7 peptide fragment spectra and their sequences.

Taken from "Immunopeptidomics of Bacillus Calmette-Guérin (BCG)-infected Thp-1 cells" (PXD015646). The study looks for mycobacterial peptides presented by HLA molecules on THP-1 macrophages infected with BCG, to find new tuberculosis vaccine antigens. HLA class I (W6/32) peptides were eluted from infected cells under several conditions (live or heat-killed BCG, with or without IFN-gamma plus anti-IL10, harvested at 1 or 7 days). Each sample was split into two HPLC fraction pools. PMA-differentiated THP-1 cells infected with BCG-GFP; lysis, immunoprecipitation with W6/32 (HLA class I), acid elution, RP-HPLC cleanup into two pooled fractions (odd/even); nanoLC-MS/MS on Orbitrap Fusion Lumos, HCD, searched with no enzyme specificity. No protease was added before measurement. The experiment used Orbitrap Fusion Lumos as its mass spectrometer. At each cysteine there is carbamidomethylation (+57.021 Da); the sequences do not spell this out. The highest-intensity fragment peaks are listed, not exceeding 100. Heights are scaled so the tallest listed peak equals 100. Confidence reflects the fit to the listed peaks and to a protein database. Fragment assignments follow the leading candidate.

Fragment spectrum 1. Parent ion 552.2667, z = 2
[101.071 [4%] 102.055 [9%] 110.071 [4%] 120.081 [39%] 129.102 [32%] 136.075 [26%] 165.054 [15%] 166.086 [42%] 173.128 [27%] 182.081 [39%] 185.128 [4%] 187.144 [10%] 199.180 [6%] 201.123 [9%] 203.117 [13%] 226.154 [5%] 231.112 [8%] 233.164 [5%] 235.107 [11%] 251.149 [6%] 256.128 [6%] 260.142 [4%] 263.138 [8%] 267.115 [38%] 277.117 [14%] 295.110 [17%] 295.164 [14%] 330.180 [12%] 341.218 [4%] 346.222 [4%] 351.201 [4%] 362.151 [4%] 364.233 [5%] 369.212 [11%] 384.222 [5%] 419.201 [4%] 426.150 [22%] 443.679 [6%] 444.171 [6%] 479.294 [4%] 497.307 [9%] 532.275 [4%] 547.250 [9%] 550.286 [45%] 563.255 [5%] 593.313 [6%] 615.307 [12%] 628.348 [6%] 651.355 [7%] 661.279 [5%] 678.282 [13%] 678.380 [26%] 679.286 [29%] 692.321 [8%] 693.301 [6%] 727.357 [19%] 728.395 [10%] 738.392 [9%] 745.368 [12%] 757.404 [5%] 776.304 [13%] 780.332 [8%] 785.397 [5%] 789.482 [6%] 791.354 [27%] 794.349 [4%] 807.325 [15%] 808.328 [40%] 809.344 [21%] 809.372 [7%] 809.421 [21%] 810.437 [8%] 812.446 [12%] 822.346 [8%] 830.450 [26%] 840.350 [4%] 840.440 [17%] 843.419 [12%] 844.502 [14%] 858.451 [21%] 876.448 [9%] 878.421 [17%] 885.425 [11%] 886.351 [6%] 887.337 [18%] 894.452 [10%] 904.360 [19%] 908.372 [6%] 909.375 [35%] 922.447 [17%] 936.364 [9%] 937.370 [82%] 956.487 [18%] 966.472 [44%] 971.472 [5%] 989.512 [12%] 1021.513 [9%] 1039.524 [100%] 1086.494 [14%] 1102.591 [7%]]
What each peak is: 182.081 -> y1 +Y, 295.164 -> y2 +L, 550.286 -> y5 +PGT, 678.380 -> y6 +K, 809.421 -> y7 +M, 956.487 -> y8 +F, 295.110 -> b2 +M[Oxidation]F, 426.150 -> b3 +M, 809.372 -> b7, 922.447 -> b8 +L, 532.275 -> y5-H2O, 231.112 -> b2-CH4SO, 362.151 -> b3-CH4SO, 745.368 -> b7-CH4SO, 791.354 -> b7-H2O, 858.451 -> b8-CH4SO, 267.115 -> a2, 894.452 -> a8, 256.128 -> internal PGT, 369.212 -> internal PGTL, 384.222 -> internal KPGT, 120.081 -> F immonium, 136.075 -> Y immonium
Peptide call: M[Oxidation]FMKPGTLY
Probability correct: 99%
Explained intensity: 30%
Protein match: DNA-3-methyladenine glycosylase (MPG, P29372)
Position in protein: 149-157
Neutral mass: 1102.519 Da
Residues the ladder does not order: P5-T7

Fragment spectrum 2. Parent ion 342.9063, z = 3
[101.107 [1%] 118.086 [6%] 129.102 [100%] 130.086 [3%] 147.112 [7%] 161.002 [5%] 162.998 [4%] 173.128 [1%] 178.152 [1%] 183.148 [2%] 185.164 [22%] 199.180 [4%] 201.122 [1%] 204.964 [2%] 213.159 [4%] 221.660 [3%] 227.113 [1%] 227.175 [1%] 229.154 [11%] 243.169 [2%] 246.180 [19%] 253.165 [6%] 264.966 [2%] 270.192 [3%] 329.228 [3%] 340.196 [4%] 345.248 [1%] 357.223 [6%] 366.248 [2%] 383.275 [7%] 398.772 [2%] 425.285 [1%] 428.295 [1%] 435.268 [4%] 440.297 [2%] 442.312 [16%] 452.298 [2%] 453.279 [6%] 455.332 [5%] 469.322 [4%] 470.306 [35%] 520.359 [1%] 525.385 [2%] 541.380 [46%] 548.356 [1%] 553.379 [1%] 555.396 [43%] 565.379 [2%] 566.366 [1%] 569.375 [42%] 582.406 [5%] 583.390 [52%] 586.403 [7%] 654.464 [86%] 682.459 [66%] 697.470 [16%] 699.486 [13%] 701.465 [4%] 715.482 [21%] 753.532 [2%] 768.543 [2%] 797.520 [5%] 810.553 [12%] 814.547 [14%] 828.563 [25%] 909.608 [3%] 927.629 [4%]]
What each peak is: 118.086 -> y1 +V, 345.248 -> y3 +KV, 173.128 -> y3(2+), 227.175 -> b2 +LL, 383.275 -> b3 +R, 470.306 -> b4 +S, 583.390 -> b5 +L, 682.459 -> b6 +V, 810.553 -> b7 +K, 366.248 -> b3-NH3, 452.298 -> b4-H2O, 453.279 -> b4-NH3, 565.379 -> b5-H2O, 566.366 -> b5-NH3, 199.180 -> a2, 442.312 -> a4, 555.396 -> a5, 654.464 -> a6, 357.223 -> internal LRS, 101.107 -> K immonium
Peptide call: LLRSLVKVV
Probability correct: 85%
Alternatives: other, 15%
Explained intensity: 44%
Neutral mass: 1025.697 Da
Residues the ladder does not order: none

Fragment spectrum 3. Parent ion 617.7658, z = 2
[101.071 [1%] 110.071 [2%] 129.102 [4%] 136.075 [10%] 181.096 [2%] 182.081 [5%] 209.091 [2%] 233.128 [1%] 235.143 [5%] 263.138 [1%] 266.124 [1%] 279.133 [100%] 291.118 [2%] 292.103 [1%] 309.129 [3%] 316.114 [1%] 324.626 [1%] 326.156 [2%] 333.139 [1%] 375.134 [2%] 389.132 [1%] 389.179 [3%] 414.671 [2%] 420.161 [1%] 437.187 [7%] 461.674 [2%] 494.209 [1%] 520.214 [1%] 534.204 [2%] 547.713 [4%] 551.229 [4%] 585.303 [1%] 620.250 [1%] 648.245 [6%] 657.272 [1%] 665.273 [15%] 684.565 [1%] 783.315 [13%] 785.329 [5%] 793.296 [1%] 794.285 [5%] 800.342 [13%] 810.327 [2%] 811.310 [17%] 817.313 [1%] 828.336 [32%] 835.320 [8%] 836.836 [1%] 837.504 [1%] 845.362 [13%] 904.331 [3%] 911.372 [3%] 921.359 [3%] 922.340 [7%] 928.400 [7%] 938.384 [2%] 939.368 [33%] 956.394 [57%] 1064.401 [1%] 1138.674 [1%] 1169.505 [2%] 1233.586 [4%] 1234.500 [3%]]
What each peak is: 182.081 -> y1 +Y, 279.133 -> y2 +P, 309.129 -> b3 +GNH, 437.187 -> b4 +Q, 551.229 -> b5 +N, 665.273 -> b6 +N, 333.139 -> b6(2+), 828.336 -> b7 +Y, 414.671 -> b7(2+), 956.394 -> b8 +Q, 389.179 -> y3-H2O, 291.118 -> b3-H2O, 292.103 -> b3-NH3, 420.161 -> b4-NH3, 534.204 -> b5-NH3, 648.245 -> b6-NH3, 324.626 -> b6-NH3(2+), 810.327 -> b7-H2O, 811.310 -> b7-NH3, 938.384 -> b8-H2O, 939.368 -> b8-NH3, 800.342 -> a7, 928.400 -> a8, 266.124 -> internal HQ, 494.209 -> internal NHQN, 520.214 -> internal QNNY, 101.071 -> Q immonium, 110.071 -> H immonium, 136.075 -> Y immonium
Peptide call: GNHQNNYQPY
Probability correct: 99%
Explained intensity: 75%
Protein match: Heterogeneous nuclear ribonucleoprotein D-like (HNRNPDL, O14979)
Position in protein: 411-420
Neutral mass: 1233.517 Da
Residues the ladder does not order: G1-H3

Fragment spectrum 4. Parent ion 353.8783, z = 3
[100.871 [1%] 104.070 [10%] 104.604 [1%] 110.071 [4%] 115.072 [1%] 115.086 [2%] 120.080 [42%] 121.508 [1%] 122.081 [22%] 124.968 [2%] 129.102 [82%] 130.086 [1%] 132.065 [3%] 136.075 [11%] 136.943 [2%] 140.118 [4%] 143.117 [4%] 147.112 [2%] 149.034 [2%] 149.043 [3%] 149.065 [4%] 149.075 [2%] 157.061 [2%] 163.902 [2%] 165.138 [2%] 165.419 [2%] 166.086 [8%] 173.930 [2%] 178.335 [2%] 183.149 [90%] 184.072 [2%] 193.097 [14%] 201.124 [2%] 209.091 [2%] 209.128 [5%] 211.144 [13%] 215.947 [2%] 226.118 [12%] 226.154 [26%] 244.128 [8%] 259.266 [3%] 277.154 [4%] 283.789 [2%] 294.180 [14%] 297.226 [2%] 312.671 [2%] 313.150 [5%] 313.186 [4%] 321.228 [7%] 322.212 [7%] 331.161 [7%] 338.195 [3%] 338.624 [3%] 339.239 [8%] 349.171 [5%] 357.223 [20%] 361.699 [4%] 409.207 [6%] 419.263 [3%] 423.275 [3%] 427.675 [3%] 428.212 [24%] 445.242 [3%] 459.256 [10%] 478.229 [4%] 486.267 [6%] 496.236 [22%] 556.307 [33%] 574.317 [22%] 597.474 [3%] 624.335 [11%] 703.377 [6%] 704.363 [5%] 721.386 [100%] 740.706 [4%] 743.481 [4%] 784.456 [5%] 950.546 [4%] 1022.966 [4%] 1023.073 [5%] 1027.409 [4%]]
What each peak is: 166.086 -> y1 +F, 294.180 -> y2 +K, 409.207 -> y3 +D, 496.236 -> y4 +S, 624.335 -> y5 +K, 312.671 -> y5(2+), 721.386 -> y6 +P, 226.154 -> b2 +KP, 339.239 -> b3 +I, 277.154 -> y2-NH3, 478.229 -> y4-H2O, 703.377 -> y6-H2O, 704.363 -> y6-NH3, 209.128 -> b2-NH3, 321.228 -> b3-H2O, 322.212 -> b3-NH3, 419.263 -> b4-NH3, 313.150 -> internal KSD-H2O, 313.186 -> internal PKS, 331.161 -> internal KSD, 428.212 -> internal PKSD, 459.256 -> internal KSDK, 556.307 -> internal PKSDK, 120.080 -> F immonium
Peptide call: KPIPKSDKF
Probability correct: 99%
Explained intensity: 45%
Protein match: Histone-lysine N-methyltransferase SETD2 (SETD2, Q9BYW2)
Position in protein: 561-569
Neutral mass: 1058.613 Da
Residues the ladder does not order: K1-P2

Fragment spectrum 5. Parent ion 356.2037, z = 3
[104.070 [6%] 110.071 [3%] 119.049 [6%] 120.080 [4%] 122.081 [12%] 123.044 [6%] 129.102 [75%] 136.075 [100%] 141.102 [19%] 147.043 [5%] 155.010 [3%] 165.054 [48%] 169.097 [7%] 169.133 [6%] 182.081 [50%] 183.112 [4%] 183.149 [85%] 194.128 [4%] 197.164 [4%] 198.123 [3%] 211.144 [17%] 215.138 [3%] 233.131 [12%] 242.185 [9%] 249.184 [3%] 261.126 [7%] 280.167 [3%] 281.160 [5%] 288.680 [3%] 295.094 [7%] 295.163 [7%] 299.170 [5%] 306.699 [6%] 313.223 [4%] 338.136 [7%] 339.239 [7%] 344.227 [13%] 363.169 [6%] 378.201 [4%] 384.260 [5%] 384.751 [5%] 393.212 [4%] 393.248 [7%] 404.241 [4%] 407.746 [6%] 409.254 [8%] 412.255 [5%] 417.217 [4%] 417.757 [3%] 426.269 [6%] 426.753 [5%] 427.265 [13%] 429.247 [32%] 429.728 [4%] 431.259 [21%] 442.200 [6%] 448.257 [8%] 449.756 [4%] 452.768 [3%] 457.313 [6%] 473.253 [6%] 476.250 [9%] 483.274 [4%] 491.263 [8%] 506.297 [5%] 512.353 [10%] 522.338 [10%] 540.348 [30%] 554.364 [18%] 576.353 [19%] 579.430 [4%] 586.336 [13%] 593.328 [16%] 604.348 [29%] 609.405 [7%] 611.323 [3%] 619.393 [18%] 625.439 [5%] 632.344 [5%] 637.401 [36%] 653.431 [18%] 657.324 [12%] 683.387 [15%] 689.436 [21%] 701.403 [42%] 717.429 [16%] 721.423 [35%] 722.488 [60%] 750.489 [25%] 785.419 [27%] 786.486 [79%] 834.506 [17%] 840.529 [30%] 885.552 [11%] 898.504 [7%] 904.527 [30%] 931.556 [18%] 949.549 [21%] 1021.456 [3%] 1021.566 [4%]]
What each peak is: 182.081 -> y1 +Y, 295.163 -> y2 +I, 442.200 -> y3 +M[Oxidation], 657.324 -> y5 +SK, 785.419 -> y6 +K, 393.212 -> y6(2+), 898.504 -> y7 +L, 449.756 -> y7(2+), 169.097 -> b2 +AP, 378.201 -> y3-CH4SO, 506.297 -> y4-CH4SO, 593.328 -> y5-CH4SO, 721.423 -> y6-CH4SO, 834.506 -> y7-CH4SO, 417.757 -> y7-CH4SO(2+), 931.556 -> y8-CH4SO, 393.248 -> b4-NH3, 141.102 -> a2, 136.075 -> Y immonium
Peptide call: APLKSKM[Oxidation]IY
Probability correct: 99%
Explained intensity: 23%
Neutral mass: 1065.589 Da
Residues the ladder does not order: A1-P2, S5-K6

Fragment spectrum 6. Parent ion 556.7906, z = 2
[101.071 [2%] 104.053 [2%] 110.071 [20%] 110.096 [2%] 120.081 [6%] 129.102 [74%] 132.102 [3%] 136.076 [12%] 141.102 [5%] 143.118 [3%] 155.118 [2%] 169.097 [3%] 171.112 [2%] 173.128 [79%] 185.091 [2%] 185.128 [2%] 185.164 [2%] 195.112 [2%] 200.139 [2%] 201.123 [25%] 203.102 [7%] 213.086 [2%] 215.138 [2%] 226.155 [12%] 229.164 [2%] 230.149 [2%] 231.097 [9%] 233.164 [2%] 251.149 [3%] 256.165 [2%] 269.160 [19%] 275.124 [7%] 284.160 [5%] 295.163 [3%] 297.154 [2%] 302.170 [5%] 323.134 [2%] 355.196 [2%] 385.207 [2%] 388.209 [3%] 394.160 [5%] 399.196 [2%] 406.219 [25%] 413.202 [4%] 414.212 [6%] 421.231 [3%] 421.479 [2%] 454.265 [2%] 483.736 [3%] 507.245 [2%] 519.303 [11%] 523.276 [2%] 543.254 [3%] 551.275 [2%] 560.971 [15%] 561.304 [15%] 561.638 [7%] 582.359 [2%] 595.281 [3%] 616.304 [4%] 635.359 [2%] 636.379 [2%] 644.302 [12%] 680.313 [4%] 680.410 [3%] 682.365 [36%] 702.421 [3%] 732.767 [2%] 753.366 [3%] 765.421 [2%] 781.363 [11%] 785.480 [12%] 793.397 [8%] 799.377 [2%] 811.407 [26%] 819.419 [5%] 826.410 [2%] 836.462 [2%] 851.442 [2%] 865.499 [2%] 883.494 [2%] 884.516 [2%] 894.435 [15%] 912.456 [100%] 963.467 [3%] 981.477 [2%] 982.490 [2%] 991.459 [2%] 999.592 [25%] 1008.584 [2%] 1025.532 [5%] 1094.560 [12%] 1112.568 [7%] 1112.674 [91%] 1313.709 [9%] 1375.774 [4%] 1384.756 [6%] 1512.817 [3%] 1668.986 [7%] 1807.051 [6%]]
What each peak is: 132.102 -> y1 +L, 269.160 -> y2 +H, 406.219 -> y3 +H, 519.303 -> y4 +I, 682.365 -> y5 +Y, 811.407 -> y6 +E, 912.456 -> y7 +T, 1025.532 -> y8 +L, 201.123 -> b2 +SL, 302.170 -> b3 +T, 981.477 -> b8, 251.149 -> y2-H2O, 388.209 -> y3-H2O, 793.397 -> y6-H2O, 284.160 -> b3-H2O, 413.202 -> b4-H2O, 826.410 -> b7-H2O, 963.467 -> b8-H2O, 173.128 -> a2, 1112.568 -> precursor, 203.102 -> internal TE-CO, 213.086 -> internal TE-H2O, 215.138 -> internal LT, 231.097 -> internal TE, 275.124 -> internal HH, 394.160 -> internal TEY, 414.212 -> internal YIH, 507.245 -> internal LTEY, 543.254 -> internal EYIH, 551.275 -> internal YIHH, 110.071 -> H immonium, 136.076 -> Y immonium
Peptide call: SLTEYIHHL
Probability correct: 99%
Explained intensity: 49%
Protein match: Pericentrin (PCNT, O95613)
Position in protein: 3302-3310
Neutral mass: 1111.567 Da
Residues the ladder does not order: none

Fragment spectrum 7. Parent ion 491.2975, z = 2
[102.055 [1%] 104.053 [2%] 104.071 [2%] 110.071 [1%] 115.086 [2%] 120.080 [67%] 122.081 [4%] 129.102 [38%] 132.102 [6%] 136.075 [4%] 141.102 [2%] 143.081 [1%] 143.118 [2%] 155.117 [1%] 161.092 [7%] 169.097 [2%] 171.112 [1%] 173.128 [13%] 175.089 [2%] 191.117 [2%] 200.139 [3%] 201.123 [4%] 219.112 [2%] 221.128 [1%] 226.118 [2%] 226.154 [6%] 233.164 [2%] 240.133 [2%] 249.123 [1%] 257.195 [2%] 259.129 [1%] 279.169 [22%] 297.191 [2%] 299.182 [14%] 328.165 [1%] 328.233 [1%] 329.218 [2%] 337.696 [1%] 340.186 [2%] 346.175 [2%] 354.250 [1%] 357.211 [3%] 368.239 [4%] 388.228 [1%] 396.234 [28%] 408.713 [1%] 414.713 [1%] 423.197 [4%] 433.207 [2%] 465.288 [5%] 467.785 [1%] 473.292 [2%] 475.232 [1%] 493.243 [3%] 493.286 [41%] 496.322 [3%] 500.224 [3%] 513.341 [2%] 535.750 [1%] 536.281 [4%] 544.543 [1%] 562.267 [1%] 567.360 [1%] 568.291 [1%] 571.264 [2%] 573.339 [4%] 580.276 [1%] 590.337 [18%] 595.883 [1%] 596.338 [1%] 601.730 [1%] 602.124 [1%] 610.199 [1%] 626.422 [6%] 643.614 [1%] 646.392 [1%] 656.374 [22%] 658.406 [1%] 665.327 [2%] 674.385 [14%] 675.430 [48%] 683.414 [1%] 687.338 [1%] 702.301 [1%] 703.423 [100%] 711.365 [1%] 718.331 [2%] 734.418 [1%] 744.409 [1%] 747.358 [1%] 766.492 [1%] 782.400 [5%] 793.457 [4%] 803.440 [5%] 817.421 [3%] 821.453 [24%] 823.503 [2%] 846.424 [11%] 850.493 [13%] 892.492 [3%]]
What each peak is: 132.102 -> y1 +L, 279.169 -> y2 +F, 683.414 -> y6, 299.182 -> b3 +RAA, 396.234 -> b4 +P, 493.286 -> b5 +P, 590.337 -> b6 +P, 703.423 -> b7 +L, 850.493 -> b8 +F, 368.239 -> a4, 675.430 -> a7, 115.086 -> internal AA-CO, 141.102 -> internal AP-CO, 143.081 -> internal AA, 169.097 -> internal AP, 240.133 -> internal AAP, 120.080 -> F immonium
Peptide call: RAAPPPLFL
Probability correct: 99%
Explained intensity: 56%
Protein match: Lysosomal protective protein (CTSA, P10619)
Position in protein: 3-11
Neutral mass: 980.580 Da
Residues the ladder does not order: R1-A3